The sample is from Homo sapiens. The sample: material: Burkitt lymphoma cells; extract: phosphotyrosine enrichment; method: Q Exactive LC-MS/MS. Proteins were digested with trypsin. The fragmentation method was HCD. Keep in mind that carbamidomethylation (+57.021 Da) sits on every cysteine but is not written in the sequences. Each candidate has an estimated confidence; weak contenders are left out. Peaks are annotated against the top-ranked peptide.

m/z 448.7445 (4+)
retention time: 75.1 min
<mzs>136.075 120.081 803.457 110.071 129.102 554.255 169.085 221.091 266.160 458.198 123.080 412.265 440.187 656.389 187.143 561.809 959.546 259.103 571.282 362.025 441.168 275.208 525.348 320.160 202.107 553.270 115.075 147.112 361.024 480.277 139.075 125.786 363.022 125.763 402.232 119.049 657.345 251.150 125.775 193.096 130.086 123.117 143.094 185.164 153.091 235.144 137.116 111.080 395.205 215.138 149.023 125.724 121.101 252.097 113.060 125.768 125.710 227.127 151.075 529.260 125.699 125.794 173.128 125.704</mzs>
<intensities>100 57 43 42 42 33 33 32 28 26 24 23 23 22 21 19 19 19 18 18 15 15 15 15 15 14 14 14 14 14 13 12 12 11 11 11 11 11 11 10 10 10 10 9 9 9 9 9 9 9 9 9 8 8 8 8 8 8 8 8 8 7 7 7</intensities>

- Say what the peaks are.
  110.071 is imm. H, 120.081 is imm. F, 129.102 is y1-H2O, 130.086 is y1-NH3, 136.075 is imm. Y, 147.112 is y1, 193.096 is internal YG-CO, 221.091 is internal YG, 251.150 is internal LH, 259.103 is internal SGN, 266.160 is internal HK, 275.208 is y2, 320.160 is internal VYG, 402.232 is y6 2+, 412.265 is y3, 440.187 is b5-H2O, 441.168 is b5-NH3, 458.198 is b5, 480.277 is y8 2+, 525.348 is y4, 529.260 is internal FMLH, 553.270 is b6-H2O, 554.255 is b6-NH3, 561.809 is y9 2+, 571.282 is b6, 656.389 is y5, 803.457 is y6, 959.546 is y8

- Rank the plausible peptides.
  - QASGNIVYGVFMLHKK (0.99)

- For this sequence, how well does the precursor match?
  Expected m/z 448.7448; deviation -0.7 ppm.